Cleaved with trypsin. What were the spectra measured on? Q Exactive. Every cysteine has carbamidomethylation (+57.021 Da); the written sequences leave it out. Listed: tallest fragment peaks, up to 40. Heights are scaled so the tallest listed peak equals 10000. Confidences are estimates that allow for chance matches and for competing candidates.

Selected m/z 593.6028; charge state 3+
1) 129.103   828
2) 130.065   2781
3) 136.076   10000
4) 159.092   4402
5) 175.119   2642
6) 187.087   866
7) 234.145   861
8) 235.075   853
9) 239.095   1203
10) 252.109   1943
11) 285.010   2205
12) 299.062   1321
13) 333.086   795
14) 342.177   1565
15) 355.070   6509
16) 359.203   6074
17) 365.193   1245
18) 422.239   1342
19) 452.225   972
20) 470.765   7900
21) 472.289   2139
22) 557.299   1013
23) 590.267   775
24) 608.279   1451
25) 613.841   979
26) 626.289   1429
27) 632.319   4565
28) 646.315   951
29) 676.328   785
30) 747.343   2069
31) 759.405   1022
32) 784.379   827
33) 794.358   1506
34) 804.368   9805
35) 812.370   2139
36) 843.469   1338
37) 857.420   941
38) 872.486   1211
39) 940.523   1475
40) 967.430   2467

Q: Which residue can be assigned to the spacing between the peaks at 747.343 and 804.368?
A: The observed gap, 57.025, agrees with the residue mass of glycine (G), 57.021.

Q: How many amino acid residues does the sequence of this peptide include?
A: A total of 16 residues.

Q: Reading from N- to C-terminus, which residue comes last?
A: Arginine, written R.

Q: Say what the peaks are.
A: 175.12 y_1+, 359.20 y_3+, 472.29 y_4+, 632.32 y_5+, 747.34 y_6+, 804.37 y_7+, 967.43 y_8+, 252.11 b_3+, 365.19 b_4+, 452.23 b_5+, 626.29 b_7+, 812.37 b_8+, 342.18 y_3-NH3+, 608.28 b_7-H2O+, 794.36 b_8-H2O+, 784.38 a_8+, 333.09 internal GDC, 136.08 Imm-Y, 159.09 Imm-W

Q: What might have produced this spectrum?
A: GGHLSSSWYGDCLPSR, probability 0.99

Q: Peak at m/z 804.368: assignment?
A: That peak, m/z 804.368, is y_7+: the last 7 residues (GDCLPSR), charge 1+.

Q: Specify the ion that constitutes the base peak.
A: m/z 136.076 = Imm-Y; the immonium ion of tyrosine.